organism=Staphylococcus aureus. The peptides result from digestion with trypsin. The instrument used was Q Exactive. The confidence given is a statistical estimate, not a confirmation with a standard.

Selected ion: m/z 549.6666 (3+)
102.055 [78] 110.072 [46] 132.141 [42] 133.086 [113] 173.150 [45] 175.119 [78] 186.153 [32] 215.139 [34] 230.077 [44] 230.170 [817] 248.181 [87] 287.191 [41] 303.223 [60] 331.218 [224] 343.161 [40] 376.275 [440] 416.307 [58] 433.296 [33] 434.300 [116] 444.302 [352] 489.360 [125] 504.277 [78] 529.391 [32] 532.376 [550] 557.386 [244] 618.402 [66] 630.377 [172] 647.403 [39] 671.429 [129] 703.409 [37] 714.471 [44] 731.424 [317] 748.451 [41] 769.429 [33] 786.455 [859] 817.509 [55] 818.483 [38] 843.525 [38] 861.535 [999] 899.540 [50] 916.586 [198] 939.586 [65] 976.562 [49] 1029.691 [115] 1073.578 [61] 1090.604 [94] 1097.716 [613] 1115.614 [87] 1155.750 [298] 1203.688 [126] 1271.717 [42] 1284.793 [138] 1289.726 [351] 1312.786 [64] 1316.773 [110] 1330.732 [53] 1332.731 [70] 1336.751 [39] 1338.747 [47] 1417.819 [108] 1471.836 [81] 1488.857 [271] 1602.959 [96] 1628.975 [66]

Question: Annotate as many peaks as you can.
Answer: y1 = 376.275, y2 = 532.376, y3 = 647.403, y4 = 748.451, y5 = 861.535, y6 = 976.562, y7 = 1090.604, y8 = 1203.688, y9 = 1316.773, b1 = 331.218, b2 = 444.302, b3 = 557.386, b4 = 671.429, b5 = 786.455, b6 = 899.540, b8 = 1115.614, b9 = 1271.717, y3-17 = 630.377, y4-17 = 731.424, y5-18 = 843.525, y7-17 = 1073.578, b5-17 = 769.429, a1 = 303.223, a2 = 416.307, a3 = 529.391, IT internal = 215.139, ND internal = 230.077, IND internal = 343.161, tag ion = 230.170

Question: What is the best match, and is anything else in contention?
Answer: (tmt)-TIINDITDRK(tmt)
Certainty: 99%

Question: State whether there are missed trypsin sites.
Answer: Yes, 1: after R9.

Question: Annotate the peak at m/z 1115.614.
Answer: At m/z 1115.614: b8, corresponding to the first 8 residues (TIINDITD), charge 1+.